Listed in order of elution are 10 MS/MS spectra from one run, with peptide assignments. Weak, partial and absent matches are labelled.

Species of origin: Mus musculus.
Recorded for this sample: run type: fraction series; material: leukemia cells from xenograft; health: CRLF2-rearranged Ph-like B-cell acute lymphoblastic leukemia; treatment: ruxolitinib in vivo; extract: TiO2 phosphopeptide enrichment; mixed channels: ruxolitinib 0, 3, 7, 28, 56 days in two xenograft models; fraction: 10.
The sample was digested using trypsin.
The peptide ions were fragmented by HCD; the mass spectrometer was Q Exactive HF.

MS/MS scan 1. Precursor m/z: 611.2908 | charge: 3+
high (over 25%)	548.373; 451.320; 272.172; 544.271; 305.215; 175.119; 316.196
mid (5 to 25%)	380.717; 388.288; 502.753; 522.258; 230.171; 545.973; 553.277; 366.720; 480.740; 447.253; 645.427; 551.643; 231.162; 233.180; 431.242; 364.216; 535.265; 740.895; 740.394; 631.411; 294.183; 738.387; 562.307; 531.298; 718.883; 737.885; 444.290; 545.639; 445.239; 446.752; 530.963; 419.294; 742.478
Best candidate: no confident match

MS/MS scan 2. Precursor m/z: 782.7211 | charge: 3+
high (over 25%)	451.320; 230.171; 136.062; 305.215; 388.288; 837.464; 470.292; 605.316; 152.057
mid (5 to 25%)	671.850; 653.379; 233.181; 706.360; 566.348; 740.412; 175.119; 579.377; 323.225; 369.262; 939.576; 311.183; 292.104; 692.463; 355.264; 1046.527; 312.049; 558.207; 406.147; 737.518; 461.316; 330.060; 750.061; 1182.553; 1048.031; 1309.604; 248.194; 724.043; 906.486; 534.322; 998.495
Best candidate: [TMTpro]-K[TMTpro]SDGAC[Carbamidomethyl]DS[Phospho]PSSDK[TMTpro], 0.99
Peak identities: intact tag 305.215; b1++ 369.262; y1 451.320; b3++ 470.292; b5++ 534.322; y2 566.348; y3 653.379; b7++ 671.850; b8-H3PO4++ 706.360; b1 737.518; y4 740.412; prec-H3PO4+++ 750.061; y5 837.464; y6-H3PO4 906.486; b3 939.576; y10-H3PO4 1309.604

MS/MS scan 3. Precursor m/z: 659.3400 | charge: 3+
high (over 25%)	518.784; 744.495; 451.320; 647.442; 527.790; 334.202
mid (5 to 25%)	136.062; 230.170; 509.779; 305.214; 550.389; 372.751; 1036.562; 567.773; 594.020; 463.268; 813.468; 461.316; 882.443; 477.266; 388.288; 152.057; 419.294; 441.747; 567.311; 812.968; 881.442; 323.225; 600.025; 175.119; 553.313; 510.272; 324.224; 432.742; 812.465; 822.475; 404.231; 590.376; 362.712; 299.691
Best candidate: [TMTpro]-RHS[Phospho]GTGAT[Phospho]PPVK[TMTpro], 0.99
Peak identities: b2++ 299.691; intact tag 305.214; y3++ 324.224; b3-H3PO4++ 334.202; b4-H3PO4++ 362.712; y4++ 372.751; b6-H3PO4++ 441.747; y1 451.320; b1 461.316; b7-H3PO4++ 477.266; y2 550.389; b8-H3PO4++ 567.773; y3 647.442; y4 744.495

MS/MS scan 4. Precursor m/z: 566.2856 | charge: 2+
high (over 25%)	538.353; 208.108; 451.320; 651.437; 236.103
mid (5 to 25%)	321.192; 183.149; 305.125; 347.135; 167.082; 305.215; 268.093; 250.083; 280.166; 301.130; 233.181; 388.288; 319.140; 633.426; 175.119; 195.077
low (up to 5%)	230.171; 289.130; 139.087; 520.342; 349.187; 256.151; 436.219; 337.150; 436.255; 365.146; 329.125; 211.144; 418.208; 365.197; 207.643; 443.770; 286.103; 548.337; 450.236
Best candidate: [Acetyl]-SSS[Phospho]PLSK[TMTpro], 0.55; else [Acetyl]-SS[Phospho]SPLSK[TMTpro], 0.15
Peak identities for the first candidate: int. PL-CO 183.149; int. PL 211.144; b3-H3PO4 286.103; intact tag 305.215; y1 451.320; y2-H2O 520.342; y2 538.353; y3-H2O 633.426; y3 651.437

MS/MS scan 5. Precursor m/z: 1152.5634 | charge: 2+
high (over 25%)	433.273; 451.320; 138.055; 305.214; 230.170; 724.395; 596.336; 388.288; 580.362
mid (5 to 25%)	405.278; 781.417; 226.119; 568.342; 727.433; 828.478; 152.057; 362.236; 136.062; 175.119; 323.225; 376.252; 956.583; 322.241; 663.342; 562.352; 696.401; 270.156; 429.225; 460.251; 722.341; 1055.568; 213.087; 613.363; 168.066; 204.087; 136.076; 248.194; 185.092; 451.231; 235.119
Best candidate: [TMTpro]-QYQGPTGDS[Phospho]SATFEK[TMTpro], 0.60; else [TMTpro]-QYQGPTGDSS[Phospho]ATFEK[TMTpro], 0.30; else [TMTpro]-QYQGPT[Phospho]GDSSATFEK[TMTpro], 0.10
Peak identities for the first candidate: Y immonium 136.076; intact tag 305.214; a1 405.278; b1 433.273; y1 451.320; y2-H2O 562.352; a2 568.342; y2 580.362; b2 596.336; a3 696.401; b3 724.395; y3 727.433; b4 781.417; y4 828.478; y7-H3PO4 1055.568

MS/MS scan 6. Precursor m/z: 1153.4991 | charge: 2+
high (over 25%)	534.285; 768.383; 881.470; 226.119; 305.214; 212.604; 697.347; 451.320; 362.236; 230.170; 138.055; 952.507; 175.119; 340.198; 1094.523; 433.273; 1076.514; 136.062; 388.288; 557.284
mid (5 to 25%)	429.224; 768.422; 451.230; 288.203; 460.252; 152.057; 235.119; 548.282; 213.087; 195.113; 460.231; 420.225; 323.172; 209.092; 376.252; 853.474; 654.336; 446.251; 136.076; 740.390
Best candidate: [TMTpro]-GGDYALAPGS[Phospho]QSSEM[Oxidation]S[Phospho]LR, 0.25; else [TMTpro]-GGDYALAPGSQSS[Phospho]EM[Oxidation]S[Phospho]LR, 0.20; else [TMTpro]-GGDYALAPGSQS[Phospho]SEM[Oxidation]S[Phospho]LR, 0.15; else [TMTpro]-GGDYALAPGS[Phospho]QSS[Phospho]EM[Oxidation]SLR, 0.10
Peak identities for the first candidate: Y immonium 136.076; y1 175.119; int. APG 226.119; y2 288.203; intact tag 305.214; b1 362.236; b3 534.285; b4 697.347; a5 740.390; b5 768.383; a6 853.474; b6 881.470; b7 952.507

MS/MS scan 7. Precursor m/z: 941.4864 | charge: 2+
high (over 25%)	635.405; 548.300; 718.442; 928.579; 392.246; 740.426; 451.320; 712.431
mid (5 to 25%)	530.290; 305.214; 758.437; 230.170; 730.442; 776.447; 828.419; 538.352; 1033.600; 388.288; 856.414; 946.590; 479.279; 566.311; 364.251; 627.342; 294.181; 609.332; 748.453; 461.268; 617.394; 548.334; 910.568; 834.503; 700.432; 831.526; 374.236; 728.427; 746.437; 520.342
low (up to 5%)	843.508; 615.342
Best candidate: [TMTpro]-SSS[Phospho]PIPLT[Phospho]PSK[TMTpro], 0.98
Peak identities: intact tag 305.214; a1 364.251; b1 392.246; y1 451.320; b2-H2O 461.268; b2 479.279; y2-H2O 520.342; y2 538.352; b3-H3PO4 548.300; y3-H2O 617.394; y3 635.405; y4-H3PO4 718.442; b5-H3PO4 758.437; a5 828.419; y5-H3PO4 831.526; b5 856.414; y6-H3PO4 928.579

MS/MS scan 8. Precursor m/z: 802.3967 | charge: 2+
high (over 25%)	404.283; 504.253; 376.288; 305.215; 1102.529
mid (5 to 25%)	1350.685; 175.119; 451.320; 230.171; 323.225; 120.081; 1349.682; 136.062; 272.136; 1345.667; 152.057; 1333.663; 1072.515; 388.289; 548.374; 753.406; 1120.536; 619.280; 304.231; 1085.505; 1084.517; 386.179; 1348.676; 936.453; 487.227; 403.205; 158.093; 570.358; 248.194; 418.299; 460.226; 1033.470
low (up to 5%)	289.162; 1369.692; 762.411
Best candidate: [TMTpro]-VPS[Phospho]GLFDTNNR, 0.99
Peak identities: F immonium 120.081; y1-NH3 158.093; y1 175.119; y2-NH3 272.136; y2 289.162; intact tag 305.215; a1 376.288; y3-NH3 386.179; y3 403.205; b1 404.283; y4-NH3 487.227; y4 504.253; b3-H3PO4 570.358; y5 619.280; prec-H3PO4++ 753.406; y8 936.453; y10-H3PO4 1102.529

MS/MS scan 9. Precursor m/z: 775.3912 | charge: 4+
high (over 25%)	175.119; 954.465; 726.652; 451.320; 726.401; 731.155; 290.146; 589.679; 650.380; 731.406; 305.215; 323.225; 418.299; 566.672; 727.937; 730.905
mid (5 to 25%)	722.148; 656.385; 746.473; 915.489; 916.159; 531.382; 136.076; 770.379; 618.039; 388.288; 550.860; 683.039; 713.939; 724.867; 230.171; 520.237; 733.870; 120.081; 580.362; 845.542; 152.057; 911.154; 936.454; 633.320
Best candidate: [TMTpro]-LLSQVVRPQESRS[Phospho]LS[Phospho]PSHLTEDR, 0.55; else [TMTpro]-LLSQVVRPQES[Phospho]RSLS[Phospho]PSHLTEDR, 0.35
Peak identities for the first candidate: y1 175.119; y2 290.146; intact tag 305.215; b1 418.299; y4 520.237; b2 531.382; b7++ 550.860; b12+++ 566.672; y5 633.320; b10++ 727.937; b4 746.473; y6 770.379; b5 845.542; y8-H2O 936.454; y8 954.465

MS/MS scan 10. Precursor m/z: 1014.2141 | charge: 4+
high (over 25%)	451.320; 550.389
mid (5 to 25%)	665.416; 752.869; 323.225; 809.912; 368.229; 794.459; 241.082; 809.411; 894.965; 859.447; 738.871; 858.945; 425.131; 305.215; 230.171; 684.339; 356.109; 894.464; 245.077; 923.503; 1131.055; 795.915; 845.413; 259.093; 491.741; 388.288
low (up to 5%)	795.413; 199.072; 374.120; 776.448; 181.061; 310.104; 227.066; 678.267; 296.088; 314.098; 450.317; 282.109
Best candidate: unassigned